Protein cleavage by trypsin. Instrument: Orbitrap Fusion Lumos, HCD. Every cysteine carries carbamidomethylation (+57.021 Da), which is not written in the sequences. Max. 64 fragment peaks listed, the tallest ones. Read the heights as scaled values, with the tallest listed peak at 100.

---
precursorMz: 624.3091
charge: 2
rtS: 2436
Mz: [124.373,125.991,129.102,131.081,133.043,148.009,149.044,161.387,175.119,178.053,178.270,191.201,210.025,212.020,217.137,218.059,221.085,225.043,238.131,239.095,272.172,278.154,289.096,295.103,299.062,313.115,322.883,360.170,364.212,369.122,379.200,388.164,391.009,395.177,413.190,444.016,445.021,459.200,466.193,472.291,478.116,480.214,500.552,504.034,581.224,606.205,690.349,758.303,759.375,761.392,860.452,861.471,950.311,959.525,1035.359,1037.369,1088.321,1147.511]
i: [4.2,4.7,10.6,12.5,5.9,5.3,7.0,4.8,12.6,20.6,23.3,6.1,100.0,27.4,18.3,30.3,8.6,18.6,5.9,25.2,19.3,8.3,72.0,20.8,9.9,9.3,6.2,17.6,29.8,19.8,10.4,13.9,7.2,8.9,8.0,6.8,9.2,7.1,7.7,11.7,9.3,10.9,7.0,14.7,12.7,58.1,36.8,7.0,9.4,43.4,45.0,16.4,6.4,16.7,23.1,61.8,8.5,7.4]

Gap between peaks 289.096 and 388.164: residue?
gap=99.068; residue=valine (V); residue mass=99.068

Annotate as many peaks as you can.
y2 +MK (278.154); y4 +SD (480.214); y6 +PI (690.349); y7 +A (761.392); y8 +V (860.452); y9 +V (959.525); b2 +CG (218.059); b3 +A (289.096); b4 +V (388.164); y1-18 (129.102); a1 (133.043); a4 (360.170)

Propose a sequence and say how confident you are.
CGAVVAPISDMK - 0.99